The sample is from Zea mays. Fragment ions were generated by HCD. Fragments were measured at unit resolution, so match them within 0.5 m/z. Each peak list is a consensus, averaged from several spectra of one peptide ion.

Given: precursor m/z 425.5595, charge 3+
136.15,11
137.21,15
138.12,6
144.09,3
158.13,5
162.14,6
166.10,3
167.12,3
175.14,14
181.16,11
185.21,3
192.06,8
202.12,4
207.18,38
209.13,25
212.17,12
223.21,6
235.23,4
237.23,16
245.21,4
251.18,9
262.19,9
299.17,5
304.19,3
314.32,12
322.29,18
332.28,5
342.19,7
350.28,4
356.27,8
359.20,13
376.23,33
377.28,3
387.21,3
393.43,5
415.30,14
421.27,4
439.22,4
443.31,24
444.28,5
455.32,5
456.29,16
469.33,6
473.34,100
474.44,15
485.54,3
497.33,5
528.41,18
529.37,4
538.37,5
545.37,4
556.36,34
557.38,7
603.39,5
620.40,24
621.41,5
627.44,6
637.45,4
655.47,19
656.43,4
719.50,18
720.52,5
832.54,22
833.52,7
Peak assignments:
  175.14 y1 +R
  262.19 y2 +S
  376.23 y3 +N
  473.34 y4 +P
  237.23 y4^2
  620.40 y5 +F
  719.50 y6 +V
  832.54 y7 +L
  485.54 y8^2 +H
  235.23 b2 +SF
  443.31 b4 +AH
  556.36 b5 +L
  655.47 b6 +V
  158.13 y1-NH3
  245.21 y2-NH3
  359.20 y3-NH3
  455.32 y4-H2O
  456.29 y4-NH3
  603.39 y5-NH3
  538.37 b5-H2O
  637.45 b6-H2O
  207.18 a2
  415.30 a4
  377.28 y3 isotope
  444.28 b4 isotope
  474.44 y4 isotope
  557.38 b5 isotope
  621.41 y5 isotope
  656.43 b6 isotope
  720.52 y6 isotope
  833.52 y7 isotope
Sequence: SFAHLVFPNSR, probability 0.99
Chemical formula: C59H87N17O15; Intensity explained: 66%; Residues the ladder does not order: S1-F2